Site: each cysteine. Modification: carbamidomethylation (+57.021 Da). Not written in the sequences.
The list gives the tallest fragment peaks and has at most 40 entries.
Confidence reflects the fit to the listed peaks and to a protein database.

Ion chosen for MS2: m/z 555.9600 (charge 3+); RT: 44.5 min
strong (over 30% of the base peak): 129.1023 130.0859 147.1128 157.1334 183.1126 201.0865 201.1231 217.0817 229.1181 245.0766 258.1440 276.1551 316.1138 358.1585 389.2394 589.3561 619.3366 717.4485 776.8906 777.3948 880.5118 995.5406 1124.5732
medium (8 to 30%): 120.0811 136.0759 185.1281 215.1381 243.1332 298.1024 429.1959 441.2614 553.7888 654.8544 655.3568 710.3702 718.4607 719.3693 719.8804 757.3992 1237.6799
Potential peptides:
1. LDEALEDYKSILEK 90%
Calculated mass: 1664.8509 Da; Precursor error: +4.4 ppm; Explained intensity: 88%; Backbone bonds with an ion: 12 of 13; Protein match: Tetratricopeptide repeat protein 1 (TTC1, Q99614); Stretches of unproven order: S10-I11
Fragment assignments:
ion	m/z
y1	147.11
y2	276.16
y3	389.24
y5	589.36
y6	717.45
y7	880.51
y8	995.54
y9	1124.57
y10 2+	619.34
y11 2+	654.85
y12 2+	719.37
y13 2+	776.89
b2	229.12
b3	358.16
b4	429.20
y1-H2O	129.10
y1-NH3	130.09
y2-H2O	258.14
y9-H2O 2+	553.79
y12-H2O 2+	710.37
a2	201.12
int(AL-CO)	157.13
int(AL)	185.13
int(EA)	201.09
int(LE-CO)	215.14
int(DE-CO)	217.08
int(LE)	243.13
int(DE)	245.08
int(DEA-H2O)	298.10
int(DEA)	316.11
immonium Y	136.08
y11 2+ M+1	655.36
y13 2+ M+1	777.39

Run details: The material is from Homo sapiens. enzyme=trypsin. Fragmentation = HCD.